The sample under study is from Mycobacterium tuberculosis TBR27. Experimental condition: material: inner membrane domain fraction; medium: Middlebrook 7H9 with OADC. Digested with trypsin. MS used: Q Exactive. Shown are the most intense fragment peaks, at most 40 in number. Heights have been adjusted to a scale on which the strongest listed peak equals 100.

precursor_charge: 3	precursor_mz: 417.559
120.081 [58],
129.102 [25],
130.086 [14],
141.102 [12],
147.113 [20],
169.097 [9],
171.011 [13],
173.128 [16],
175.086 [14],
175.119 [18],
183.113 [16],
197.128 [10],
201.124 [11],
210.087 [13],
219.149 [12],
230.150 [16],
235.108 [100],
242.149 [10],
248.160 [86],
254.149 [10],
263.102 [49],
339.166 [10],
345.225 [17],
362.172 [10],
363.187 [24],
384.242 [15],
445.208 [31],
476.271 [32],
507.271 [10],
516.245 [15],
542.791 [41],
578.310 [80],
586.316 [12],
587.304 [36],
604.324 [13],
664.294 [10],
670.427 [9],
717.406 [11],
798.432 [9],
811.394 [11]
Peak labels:
147.113 → y1
248.160 → y2
363.187 → y3
476.271 → y4
604.324 → y5
717.406 → y6
263.102 → b2
362.172 → b3
129.102 → y1-H2O
130.086 → y1-NH3
230.150 → y2-H2O
586.316 → y5-H2O
587.304 → y5-NH3
445.208 → b4-H2O
516.245 → b5-H2O
235.108 → a2
173.128 → int(VT-CO)
183.113 → int(VT-H2O)
201.124 → int(VT)
242.149 → int(LQ)
120.081 → Imm-F
What it could be:
- DFVTALQLDTK, 0.99
Chemical formula: C56H91N13O19
Calculated mass: 1249.6554 Da
Source protein: Polyribonucleotide nucleotidyltransferase (pnp, P9WI57)
Position in protein: 543-553
Organism: Mycobacterium tuberculosis
Residues whose order the peaks leave open: D1-F2, T4-A5